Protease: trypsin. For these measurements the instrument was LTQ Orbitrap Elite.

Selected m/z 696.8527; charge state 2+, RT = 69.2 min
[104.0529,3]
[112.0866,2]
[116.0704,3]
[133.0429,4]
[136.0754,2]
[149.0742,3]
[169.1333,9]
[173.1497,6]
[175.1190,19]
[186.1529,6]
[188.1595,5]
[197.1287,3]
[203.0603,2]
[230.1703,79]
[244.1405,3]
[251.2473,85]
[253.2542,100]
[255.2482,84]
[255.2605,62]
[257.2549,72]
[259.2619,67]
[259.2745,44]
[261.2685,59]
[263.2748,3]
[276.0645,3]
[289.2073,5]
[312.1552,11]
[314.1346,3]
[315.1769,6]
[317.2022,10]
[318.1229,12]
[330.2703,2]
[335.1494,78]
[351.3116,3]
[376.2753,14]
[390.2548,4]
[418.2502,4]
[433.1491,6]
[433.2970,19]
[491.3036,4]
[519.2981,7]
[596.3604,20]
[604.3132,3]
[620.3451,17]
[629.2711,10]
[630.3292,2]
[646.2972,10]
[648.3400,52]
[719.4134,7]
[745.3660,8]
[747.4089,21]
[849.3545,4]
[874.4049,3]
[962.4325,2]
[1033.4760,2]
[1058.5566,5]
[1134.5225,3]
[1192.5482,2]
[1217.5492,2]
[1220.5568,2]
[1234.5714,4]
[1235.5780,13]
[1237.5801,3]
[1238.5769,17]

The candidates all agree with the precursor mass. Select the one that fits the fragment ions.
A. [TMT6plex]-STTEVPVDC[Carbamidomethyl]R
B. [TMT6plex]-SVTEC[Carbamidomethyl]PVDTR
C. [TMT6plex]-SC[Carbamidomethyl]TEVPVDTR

[TMT6plex]-STTEVPVDC[Carbamidomethyl]R (A).

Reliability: very high
Peak annotations:
112.0866: imm(R-NH3)
133.0429: imm(C(cam))
175.1190: y1
230.1703: whole tag
289.2073: a1
312.1552: internal PVD
317.2022: b1
318.1229: y2-NH3
335.1494: y2
390.2548: a2
418.2502: b2
433.1491: y3-NH3
491.3036: a3
519.2981: b3
620.3451: a4
629.2711: y5-NH3
630.3292: b4-H2O
646.2972: y5
648.3400: b4
719.4134: a5
745.3660: y6
747.4089: b5
874.4049: y7
1058.5566: b8